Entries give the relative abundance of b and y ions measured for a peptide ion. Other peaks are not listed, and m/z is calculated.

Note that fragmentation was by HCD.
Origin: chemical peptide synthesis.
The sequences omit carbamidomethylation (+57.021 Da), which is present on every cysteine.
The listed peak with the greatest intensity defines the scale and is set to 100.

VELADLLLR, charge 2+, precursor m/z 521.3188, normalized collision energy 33
  942.56 ... 24 <y8>
  813.52 ... 100 <y7>
  700.44 ... 62 <y6>
  629.40 ... 37 <y5>
  514.37 ... 23 <y4>
  407.26 ... 3 <y7++>
  401.29 ... 7 <y3>
  342.20 ... 10 <b3>
  288.20 ... 7 <y2>
  229.12 ... 66 <b2>
  175.12 ... 23 <y1>

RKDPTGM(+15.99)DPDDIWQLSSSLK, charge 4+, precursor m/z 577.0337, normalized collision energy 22
  948.51 ... 9 <y8>
  917.41 ... 1 <b8>
  836.38 ... 15 <b14++>
  772.35 ... 22 <b13++>
  762.44 ... 24 <y7>
  679.31 ... 100 <b12++>
  634.38 ... 31 <y6>
  624.62 ... 1 <b16+++>
  622.76 ... 35 <b11++>
  595.61 ... 3 <b15+++>
  565.25 ... 3 <b10++>
  557.92 ... 6 <b14+++>
  521.29 ... 19 <y5>
  515.23 ... 12 <b13+++>
  474.76 ... 13 <y8++>
  459.21 ... 1 <b8++>
  434.26 ... 4 <y4>
  415.51 ... 1 <b11+++>
  381.72 ... 3 <y7++>
  347.23 ... 1 <y3>
  317.69 ... 2 <y6++>
  147.11 ... 1 <y1>

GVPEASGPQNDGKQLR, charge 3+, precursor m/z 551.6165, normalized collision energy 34
  1399.69 ... 1 <y13>
  1270.65 ... 4 <y12>
  1199.61 ... 6 <y11>
  1112.58 ... 8 <y10>
  1055.56 ... 10 <y9>
  958.51 ... 7 <y8>
  830.45 ... 28 <y7>
  748.88 ... 28 <y14++>
  739.87 ... 3 <b15++>
  716.40 ... 18 <y6>
  700.35 ... 54 <y13++>
  683.32 ... 2 <b14++>
  635.83 ... 100 <y12++>
  601.38 ... 31 <y5>
  600.31 ... 62 <y11++>
  556.79 ... 52 <y10++>
  544.36 ... 4 <y4>
  528.28 ... 38 <y9++>
  479.76 ... 2 <y8++>
  454.23 ... 1 <b5>
  416.26 ... 18 <y3>
  415.73 ... 5 <y7++>
  358.71 ... 3 <y6++>
  301.19 ... 11 <y5++>
  288.20 ... 7 <y2>
  272.68 ... 1 <y4++>
  254.15 ... 1 <b3>
  175.12 ... 11 <y1>
  157.10 ... 7 <b2>

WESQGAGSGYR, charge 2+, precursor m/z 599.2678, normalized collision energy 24
  1011.45 ... 17 <y10>
  882.41 ... 100 <y9>
  795.37 ... 25 <y8>
  667.32 ... 44 <y7>
  610.29 ... 17 <y6>
  539.26 ... 34 <y5>
  531.22 ... 11 <b4>
  482.24 ... 10 <y4>
  441.71 ... 12 <y9++>
  403.16 ... 15 <b3>
  395.20 ... 7 <y3>
  316.13 ... 85 <b2>
  175.12 ... 16 <y1>

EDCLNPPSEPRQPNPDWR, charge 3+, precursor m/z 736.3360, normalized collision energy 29
  981.97 ... 3 <y16++>
  901.95 ... 6 <y15++>
  845.41 ... 26 <y14++>
  788.39 ... 100 <y13++>
  739.86 ... 12 <y12++>
  691.33 ... 2 <y11++>
  687.32 ... 2 <y5>
  632.23 ... 4 <b5>
  583.30 ... 15 <y9++>
  518.19 ... 3 <b4>
  405.11 ... 13 <b3>
  361.20 ... 33 <y2>
  175.12 ... 5 <y1>

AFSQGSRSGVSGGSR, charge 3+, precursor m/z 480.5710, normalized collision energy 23
  977.48 ... 1 <b10>
  878.41 ... 1 <b9>
  684.83 ... 4 <y14++>
  611.30 ... 100 <y13++>
  567.78 ... 16 <y12++>
  562.29 ... 1 <y6>
  503.75 ... 29 <y11++>
  489.24 ... 2 <b10++>
  475.24 ... 14 <y10++>
  463.23 ... 9 <y5>
  439.71 ... 1 <b9++>
  434.20 ... 1 <b4>
  431.73 ... 1 <y9++>
  376.19 ... 2 <y4>
  319.17 ... 1 <y3>
  306.14 ... 5 <b3>
  281.65 ... 1 <y6++>
  232.12 ... 2 <y5++>
  219.11 ... 15 <b2>
  175.12 ... 1 <y1>

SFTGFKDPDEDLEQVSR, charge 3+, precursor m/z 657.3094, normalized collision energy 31
  1302.58 ... 22 <y11>
  1239.52 ... 25 <b11>
  1187.55 ... 45 <y10>
  995.45 ... 6 <b9>
  975.47 ... 15 <y8>
  880.42 ... 35 <b8>
  868.41 ... 77 <y15++>
  846.43 ... 35 <y7>
  817.89 ... 32 <y14++>
  789.38 ... 14 <y13++>
  783.37 ... 9 <b7>
  731.40 ... 39 <y6>
  715.84 ... 21 <y12++>
  668.34 ... 6 <b6>
  618.32 ... 100 <y5>
  594.28 ... 4 <y10++>
  489.28 ... 72 <y4>
  366.21 ... 5 <y6++>
  361.22 ... 37 <y3>
  336.16 ... 13 <b3>
  262.15 ... 36 <y2>
  235.11 ... 51 <b2>
  175.12 ... 20 <y1>

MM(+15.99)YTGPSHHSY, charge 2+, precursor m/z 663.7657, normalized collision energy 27
  1058.42 ... 5 <b9>
  1048.45 ... 100 <y9>
  921.36 ... 6 <b8>
  885.38 ... 95 <y8>
  784.34 ... 80 <y7>
  727.32 ... 30 <y6>
  630.26 ... 3 <y5>
  600.22 ... 7 <b5>
  598.25 ... 14 <y10++>
  573.23 ... 21 <b10++>
  543.19 ... 15 <b4>
  529.71 ... 16 <b9++>
  524.73 ... 20 <y9++>
  442.15 ... 58 <b3>
  406.17 ... 16 <y3>
  392.67 ... 3 <y7++>
  279.08 ... 80 <b2>
  269.11 ... 13 <y2>
  182.08 ... 13 <y1>